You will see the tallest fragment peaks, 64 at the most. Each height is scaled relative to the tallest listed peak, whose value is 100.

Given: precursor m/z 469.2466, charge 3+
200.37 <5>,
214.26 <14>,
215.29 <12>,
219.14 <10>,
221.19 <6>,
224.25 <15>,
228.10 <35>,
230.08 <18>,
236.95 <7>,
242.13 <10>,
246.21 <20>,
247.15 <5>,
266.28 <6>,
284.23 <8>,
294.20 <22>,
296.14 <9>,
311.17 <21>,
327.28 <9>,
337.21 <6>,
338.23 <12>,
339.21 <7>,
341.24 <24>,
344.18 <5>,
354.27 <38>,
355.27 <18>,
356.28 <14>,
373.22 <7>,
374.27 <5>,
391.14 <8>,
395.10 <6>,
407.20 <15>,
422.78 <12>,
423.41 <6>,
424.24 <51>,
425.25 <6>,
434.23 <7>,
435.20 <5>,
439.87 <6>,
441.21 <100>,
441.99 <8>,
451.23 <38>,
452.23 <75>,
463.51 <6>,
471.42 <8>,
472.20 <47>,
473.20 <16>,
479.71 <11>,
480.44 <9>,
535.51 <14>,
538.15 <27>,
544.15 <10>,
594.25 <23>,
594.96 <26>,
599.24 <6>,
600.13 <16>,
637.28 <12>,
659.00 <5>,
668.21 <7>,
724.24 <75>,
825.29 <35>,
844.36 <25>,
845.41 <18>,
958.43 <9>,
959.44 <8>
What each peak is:
| m/z | ion |
|---|---|
| 219.14 | b2 |
| 228.10 | y2-H2O |
| 246.21 | y2 |
| 422.78 | y7^2 |
| 472.20 | y4 |
| 473.20 | y4 iso1 |
| 479.71 | y8^2 |
| 544.15 | b5-H2O or y9^2 |
| 594.25 | y10^2 |
| 600.13 | y5 |
| 844.36 | y7 |
| 958.43 | y8 |
Call: AFTQNPFKPEAR
Probability: 99%
Next best: n/a
Backbone bonds with an ion: 6 of 11
Organism: Bacillus subtilis
Observed mass: 1404.718 Da
Order taken from the database: A1-F2, T3-Q4, P6-F7, P9-E10, A11-R12

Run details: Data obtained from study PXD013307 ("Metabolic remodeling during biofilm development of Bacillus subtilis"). organism=Bacillus subtilis subsp. subtilis NCIB 3610 = ATCC 6051 = DSM 10. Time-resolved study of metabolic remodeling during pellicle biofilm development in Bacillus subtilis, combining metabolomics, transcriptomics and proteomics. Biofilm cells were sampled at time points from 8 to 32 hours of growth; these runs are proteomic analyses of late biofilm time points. Recorded for this sample: strain: NCIB 3610; material: pellicle biofilm cells; time: 28 h. Digestion of the proteins employed trypsin. The fragmentation method was HCD. The fragment scans are low resolution (about ±0.5 m/z).